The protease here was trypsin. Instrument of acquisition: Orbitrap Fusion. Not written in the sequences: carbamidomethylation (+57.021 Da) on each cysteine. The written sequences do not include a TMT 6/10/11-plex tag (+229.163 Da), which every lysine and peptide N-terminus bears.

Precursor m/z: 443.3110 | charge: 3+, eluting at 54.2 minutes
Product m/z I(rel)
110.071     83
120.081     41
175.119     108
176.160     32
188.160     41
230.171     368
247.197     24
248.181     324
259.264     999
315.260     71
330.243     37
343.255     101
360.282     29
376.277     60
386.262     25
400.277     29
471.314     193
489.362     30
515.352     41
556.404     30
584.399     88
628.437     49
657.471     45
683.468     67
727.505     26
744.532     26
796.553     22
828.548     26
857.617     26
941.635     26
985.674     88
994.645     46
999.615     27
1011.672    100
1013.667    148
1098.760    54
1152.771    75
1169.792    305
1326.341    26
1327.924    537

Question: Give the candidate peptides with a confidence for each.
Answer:
1. LQIVIKR	very high, 99%

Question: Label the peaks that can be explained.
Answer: 175.119 = y1+, 230.171 = whole tag, 315.260 = a1+, 343.255 = b1+, 471.314 = b2+, 515.352 = y2-NH3+, 556.404 = a3+, 584.399 = b3+, 628.437 = y3-NH3+, 683.468 = b4+, 727.505 = y4-NH3+, 744.532 = y4+, 796.553 = b5+, 857.617 = y5+, 985.674 = y6+, 1327.924 = precursor+

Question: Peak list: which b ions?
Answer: b1, b2, b3, b4 and b5.

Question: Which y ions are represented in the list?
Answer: y1, y4, y5 and y6.